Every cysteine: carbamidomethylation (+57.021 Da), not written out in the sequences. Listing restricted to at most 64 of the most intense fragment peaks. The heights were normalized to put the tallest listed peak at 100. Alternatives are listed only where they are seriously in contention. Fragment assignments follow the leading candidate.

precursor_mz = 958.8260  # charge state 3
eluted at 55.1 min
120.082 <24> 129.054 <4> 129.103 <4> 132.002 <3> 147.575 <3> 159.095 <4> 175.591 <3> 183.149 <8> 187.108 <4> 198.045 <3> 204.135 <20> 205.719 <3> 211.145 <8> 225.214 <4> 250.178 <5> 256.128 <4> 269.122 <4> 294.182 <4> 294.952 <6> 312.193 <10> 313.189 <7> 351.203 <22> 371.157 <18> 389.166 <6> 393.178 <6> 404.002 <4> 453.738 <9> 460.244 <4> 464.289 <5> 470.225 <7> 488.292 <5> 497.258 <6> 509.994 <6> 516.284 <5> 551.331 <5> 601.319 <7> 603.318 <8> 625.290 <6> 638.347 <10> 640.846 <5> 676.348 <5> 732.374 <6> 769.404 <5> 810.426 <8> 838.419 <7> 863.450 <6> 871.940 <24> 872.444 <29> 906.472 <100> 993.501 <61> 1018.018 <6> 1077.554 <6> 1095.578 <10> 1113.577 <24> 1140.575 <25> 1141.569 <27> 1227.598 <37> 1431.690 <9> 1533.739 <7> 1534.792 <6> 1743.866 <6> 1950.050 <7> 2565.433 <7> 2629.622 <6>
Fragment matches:
mz,ion
120.082,imm. F
129.103,y_1-H2O
183.149,int(PL-CO)
187.108,a_2
204.135,y_2
211.145,int(PL)
294.182,int(PLT-H2O)
312.193,int(PLT)
351.203,y_3
371.157,b_4-H2O
389.166,b_4
393.178,int(TGFS)
453.738,y_9++
464.289,y_4
470.225,b_5-H2O
497.258,y_10++
516.284,int(PLTGF)
601.319,b_6
603.318,int(PLTGFS)
638.347,y_6
871.940,y_17++
872.444,y_17++ M+1
906.472,y_9
993.501,y_10
1113.577,b_12-H2O
1140.575,y_11
1141.569,y_11 M+1
1227.598,y_12
1431.690,y_14
Rank 1: VDSSVLGSLSSVPLTGFSFSPGNSSLFGK as its M+1 isotope
Assignment confidence: 0.90
PTMs: none
Chemical formula: C129H201N31O43
Calculated monoisotopic mass: 2872.4495 Da
Explained intensity: 74%
Bonds covered: 12 of 28
Precursor neutral mass: 2873.456 Da (M+1 peak)
Stretches of unproven order: V1-S4, V5-L6, G7-V12, P13-T15, G16-F17, P21-N23, G28-K29

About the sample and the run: Sample origin: Homo sapiens. Digested with trypsin. Fragmentation was carried out by HCD.